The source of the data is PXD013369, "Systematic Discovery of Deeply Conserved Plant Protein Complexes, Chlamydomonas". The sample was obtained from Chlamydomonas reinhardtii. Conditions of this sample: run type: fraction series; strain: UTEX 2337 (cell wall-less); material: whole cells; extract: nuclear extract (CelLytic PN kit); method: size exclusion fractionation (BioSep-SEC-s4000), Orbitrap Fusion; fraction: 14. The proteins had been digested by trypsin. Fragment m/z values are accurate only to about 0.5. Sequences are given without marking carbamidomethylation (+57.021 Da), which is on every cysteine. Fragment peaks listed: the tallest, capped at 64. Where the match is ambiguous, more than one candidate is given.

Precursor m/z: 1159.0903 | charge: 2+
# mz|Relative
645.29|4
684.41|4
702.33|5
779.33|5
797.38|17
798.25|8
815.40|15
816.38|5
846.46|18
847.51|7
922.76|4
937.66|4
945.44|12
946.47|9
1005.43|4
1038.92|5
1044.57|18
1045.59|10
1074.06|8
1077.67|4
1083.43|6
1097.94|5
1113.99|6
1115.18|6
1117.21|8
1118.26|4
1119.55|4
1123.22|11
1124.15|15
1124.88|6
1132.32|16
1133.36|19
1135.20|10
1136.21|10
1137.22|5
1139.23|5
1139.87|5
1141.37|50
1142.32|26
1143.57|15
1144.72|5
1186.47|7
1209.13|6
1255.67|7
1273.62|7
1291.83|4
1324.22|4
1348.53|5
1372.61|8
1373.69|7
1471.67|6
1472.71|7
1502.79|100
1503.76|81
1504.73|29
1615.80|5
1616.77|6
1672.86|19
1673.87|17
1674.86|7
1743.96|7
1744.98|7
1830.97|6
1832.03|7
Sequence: GIAGGMSAGLPDFVVVNLDDLEK
How sure: very high
Mods: none | Formula: C102H165N25O34S | Matched intensity: 57% | Bond coverage: 10 of 22 | Organism: Chlamydomonas reinhardtii | Residues the ladder does not order: G1-I2, A3-M6, P11-F13, N17-K23
Annotated peaks: 645.29 b8, 684.41 b9-H2O, 702.33 b9, 797.38 b10-H2O, 798.25 b10-H2O isotope, 815.40 b10, 816.38 b10 isotope, 846.46 y7, 847.51 y7 isotope, 945.44 y8, 946.47 y8 isotope, 1044.57 y9, 1045.59 y9 isotope, 1074.06 y21++, 1143.57 y10, 1144.72 y10 isotope, 1255.67 b14-H2O, 1372.61 b15, 1373.69 b15 isotope, 1471.67 b16, 1502.79 y13, 1503.76 y13 isotope, 1615.80 y14, 1672.86 y15, 1673.87 y15 isotope, 1743.96 y16, 1744.98 y16 isotope, 1830.97 y17, 1832.03 y17 isotope